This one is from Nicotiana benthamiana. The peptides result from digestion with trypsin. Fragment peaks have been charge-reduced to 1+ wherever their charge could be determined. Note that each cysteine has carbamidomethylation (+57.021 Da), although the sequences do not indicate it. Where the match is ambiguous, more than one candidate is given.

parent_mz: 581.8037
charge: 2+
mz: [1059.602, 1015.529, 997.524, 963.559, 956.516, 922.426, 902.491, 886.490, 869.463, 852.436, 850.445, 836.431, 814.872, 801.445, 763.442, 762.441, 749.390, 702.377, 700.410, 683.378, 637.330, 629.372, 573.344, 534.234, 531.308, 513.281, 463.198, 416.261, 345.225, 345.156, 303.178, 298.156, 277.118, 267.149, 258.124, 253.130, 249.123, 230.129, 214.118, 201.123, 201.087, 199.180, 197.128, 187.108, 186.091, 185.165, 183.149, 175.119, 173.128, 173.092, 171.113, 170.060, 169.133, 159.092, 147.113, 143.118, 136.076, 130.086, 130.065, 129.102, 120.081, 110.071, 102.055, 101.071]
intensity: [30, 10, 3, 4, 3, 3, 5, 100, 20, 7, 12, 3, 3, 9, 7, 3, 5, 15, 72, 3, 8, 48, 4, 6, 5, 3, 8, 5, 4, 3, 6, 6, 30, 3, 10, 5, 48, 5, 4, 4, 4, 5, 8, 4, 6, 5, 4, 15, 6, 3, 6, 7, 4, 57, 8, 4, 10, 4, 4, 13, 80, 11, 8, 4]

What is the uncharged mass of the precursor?
1161.593 Da, i.e. (m/z − 1.00728) × 2.

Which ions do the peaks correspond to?
y1 (175.119) | y2 (303.178) | y3 (416.261) | y5 (629.372) | y6 (700.410) | y7 (886.490) | y8 (1015.529) | b2 (277.118) | b3 (463.198) | b4 (534.234) | y4-NH3 (513.281) | y6-NH3 (683.378) | y7-NH3 (869.463) | y8-H2O (997.524) | a2 (249.123) | internal AV-CO (143.118) | internal AV (171.113) | internal VN (214.118) | internal WA-CO (230.129) | internal WA (258.124) | imm(Q) (101.071) | imm(E) (102.055) | imm(F) (120.081) | imm(W) (159.092)

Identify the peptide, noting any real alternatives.
FEWAVNIQR, probability 99%

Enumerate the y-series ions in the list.
y1, y2, y3, y5, y6, y7 and y8.

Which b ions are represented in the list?
b2, b3 and b4.

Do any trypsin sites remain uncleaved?
It has none.

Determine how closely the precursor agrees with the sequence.
The expected m/z is 581.8038, making the error -0.2 ppm.